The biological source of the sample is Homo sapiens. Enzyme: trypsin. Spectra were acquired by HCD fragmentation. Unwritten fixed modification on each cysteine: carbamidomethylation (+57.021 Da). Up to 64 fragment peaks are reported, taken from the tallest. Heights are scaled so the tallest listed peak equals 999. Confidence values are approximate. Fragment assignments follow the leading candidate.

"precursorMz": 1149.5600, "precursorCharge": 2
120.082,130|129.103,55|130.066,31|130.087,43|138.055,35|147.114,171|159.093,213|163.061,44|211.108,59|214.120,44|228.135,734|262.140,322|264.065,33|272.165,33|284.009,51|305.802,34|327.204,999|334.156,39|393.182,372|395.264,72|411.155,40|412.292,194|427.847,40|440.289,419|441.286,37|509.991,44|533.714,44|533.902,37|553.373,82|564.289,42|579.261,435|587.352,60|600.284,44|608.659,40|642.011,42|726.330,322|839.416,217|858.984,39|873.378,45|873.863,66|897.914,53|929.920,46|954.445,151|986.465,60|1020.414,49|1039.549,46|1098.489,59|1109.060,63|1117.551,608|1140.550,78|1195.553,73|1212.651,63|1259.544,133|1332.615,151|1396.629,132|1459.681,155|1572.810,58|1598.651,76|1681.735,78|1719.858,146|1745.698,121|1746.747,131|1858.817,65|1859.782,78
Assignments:
| m/z | ion |
|---|---|
| 120.08 | immonium F |
| 129.10 | y1-H2O+ |
| 130.09 | y1-NH3+ |
| 147.11 | y1+ |
| 159.09 | immonium W |
| 211.11 | b2-NH3+ |
| 214.12 | NV internal |
| 228.14 | b2+ |
| 262.14 | y2+ |
| 327.20 | b3+ |
| 334.16 | FW internal |
| 393.18 | y3+ |
| 412.29 | a4+ |
| 440.29 | b4+ |
| 553.37 | b5+ |
| 579.26 | y4+ |
| 726.33 | y5+ |
| 839.42 | y6+ |
| 873.38 | y14++ |
| 897.91 | y15-CH4SO++ |
| 929.92 | y15++ |
| 954.45 | y7+ |
| 986.47 | y16++ |
| 1039.55 | b9+ |
| 1117.55 | parent-CH4SO++ |
| 1140.55 | parent-H2O++ |
| 1195.55 | y10-CH4SO+ |
| 1259.54 | y10+ |
| 1332.62 | y11-CH4SO+ |
| 1396.63 | y11+ |
| 1459.68 | b13+ |
| 1598.65 | y13+ |
| 1681.74 | y14-CH4SO+ |
| 1719.86 | b15+ |
| 1858.82 | y15+ |
Proposed peptide: LNVIIFSDHGM[Oxidation]TDIFWMDK (0.99)
Mass error: +8.4 ppm | Intensity explained: 82% | Taxon: Homo sapiens